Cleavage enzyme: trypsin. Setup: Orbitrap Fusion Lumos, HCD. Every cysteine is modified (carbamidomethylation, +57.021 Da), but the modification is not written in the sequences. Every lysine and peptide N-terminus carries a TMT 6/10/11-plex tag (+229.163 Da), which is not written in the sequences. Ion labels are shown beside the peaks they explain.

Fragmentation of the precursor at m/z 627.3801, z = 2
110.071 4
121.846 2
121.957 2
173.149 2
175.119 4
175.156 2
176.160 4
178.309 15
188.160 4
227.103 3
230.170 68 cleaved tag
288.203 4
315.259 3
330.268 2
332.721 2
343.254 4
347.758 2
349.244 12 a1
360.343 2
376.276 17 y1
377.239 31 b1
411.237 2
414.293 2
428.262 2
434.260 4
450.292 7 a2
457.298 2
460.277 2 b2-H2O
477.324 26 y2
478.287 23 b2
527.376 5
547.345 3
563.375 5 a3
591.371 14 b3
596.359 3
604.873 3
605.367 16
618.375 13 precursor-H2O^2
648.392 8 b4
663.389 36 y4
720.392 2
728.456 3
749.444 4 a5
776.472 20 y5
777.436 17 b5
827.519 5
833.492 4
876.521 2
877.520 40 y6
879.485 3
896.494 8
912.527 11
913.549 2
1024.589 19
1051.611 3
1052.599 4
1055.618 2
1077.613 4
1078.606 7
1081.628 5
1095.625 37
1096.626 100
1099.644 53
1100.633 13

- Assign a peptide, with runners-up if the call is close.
  1. FTLGETK	0.99

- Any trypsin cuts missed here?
  No.

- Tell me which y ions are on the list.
  y1, y2, y4, y5 and y6.

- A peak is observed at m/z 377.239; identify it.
  The peak at m/z 377.239 belongs to b1, i.e. the first residue (F), charge 1+.